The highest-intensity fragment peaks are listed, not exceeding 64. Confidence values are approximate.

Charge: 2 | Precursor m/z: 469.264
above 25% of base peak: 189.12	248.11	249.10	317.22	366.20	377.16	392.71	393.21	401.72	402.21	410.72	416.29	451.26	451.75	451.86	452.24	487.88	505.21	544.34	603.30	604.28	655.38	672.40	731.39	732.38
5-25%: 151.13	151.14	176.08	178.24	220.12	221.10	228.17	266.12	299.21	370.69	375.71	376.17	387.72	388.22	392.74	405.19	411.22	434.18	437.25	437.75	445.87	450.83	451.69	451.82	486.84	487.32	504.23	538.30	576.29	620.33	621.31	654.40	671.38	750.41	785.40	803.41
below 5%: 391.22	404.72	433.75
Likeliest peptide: QHQGAVKAV, probability 0.99
Modified residues: none
Formula: C40H68N14O12
Explained intensity: 58%
Bond coverage: 7 of 8
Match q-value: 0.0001
Observed mass: 936.513 Da
Matched peaks: 189.12 y2, 317.22 y3, 416.29 y4, 487.32 y5, 544.34 y6, 672.40 y7, 266.12 b2, 621.31 b6, 410.72 b8++, 299.21 y3-H2O, 655.38 y7-NH3, 248.11 b2-H2O, 249.10 b2-NH3, 376.17 b3-H2O, 377.16 b3-NH3, 434.18 b4-NH3, 504.23 b5-H2O, 505.21 b5-NH3, 603.30 b6-H2O, 604.28 b6-NH3, 731.39 b7-H2O, 732.38 b7-NH3, 366.20 b7-H2O++, 803.41 b8-NH3, 401.72 b8-H2O++, 402.21 b8-NH3++, 228.17 VK internal

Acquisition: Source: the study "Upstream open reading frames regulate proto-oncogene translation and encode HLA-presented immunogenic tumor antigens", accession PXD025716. Species sampled: Homo sapiens. The sample: material: CD34-enriched hematopoietic progenitor cells from mobilized blood; clinical group: benign (no hematological malignancy); extract: HLA class I peptides (W6/32 immunoaffinity); method: nano-LC-MS/MS, Orbitrap Fusion Lumos, CID, positive. No protease was added before measurement. The fragments were produced by CID.